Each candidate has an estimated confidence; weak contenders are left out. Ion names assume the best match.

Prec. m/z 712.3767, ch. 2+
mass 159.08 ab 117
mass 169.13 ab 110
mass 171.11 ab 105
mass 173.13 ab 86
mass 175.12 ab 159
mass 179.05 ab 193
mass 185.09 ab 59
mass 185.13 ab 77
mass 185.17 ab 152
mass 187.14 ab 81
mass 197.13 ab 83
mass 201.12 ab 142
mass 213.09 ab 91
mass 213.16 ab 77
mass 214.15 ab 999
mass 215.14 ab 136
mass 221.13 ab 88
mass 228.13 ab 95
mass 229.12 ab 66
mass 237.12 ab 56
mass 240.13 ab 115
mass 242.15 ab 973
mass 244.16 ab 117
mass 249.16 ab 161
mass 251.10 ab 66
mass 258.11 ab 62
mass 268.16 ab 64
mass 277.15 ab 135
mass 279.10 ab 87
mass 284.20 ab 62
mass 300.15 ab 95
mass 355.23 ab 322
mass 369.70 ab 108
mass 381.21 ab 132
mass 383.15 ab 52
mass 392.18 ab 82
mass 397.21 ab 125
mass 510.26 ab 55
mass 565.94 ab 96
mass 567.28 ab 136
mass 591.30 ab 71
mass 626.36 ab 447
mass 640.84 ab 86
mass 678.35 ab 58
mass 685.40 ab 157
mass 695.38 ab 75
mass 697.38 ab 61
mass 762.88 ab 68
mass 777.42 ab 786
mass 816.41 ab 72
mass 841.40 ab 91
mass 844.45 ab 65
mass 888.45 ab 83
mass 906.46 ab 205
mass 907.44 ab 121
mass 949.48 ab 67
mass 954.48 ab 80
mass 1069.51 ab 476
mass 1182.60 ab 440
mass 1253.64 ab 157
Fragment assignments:
171.11  b1
185.13  AL internal
214.15  a2
242.15  b2
249.16  LY-CO internal
268.16  PLG internal
277.15  LY internal
300.15  LGE internal
355.23  b3
381.21  y3
397.21  EPLG internal
510.26  y4
567.28  y5
777.42  y7
888.45  y8-H2O
906.46  y8
1069.51  y9
1182.60  y10
1253.64  y11
Interpretation: [Carbamidomethyl]-LALYEPLGEFSK
Probability: 85%
Also possible: none close
Mass error: -0.4 ppm
Intensity explained: 57%
Bonds covered: 8 of 11
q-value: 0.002
Source protein: Beta sliding clamp (dnaN, O67725)
Residues: 174-185
Neutral mass: 1422.739 Da
Order not fixed by the main ion series: P6-L7, F10-K12

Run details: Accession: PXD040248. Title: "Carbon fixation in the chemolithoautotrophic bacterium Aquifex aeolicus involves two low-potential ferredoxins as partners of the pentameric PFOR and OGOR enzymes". The biological material was derived from Aquifex aeolicus. Digested with trypsin. MS2 spectra: HCD, acquired on Q Exactive.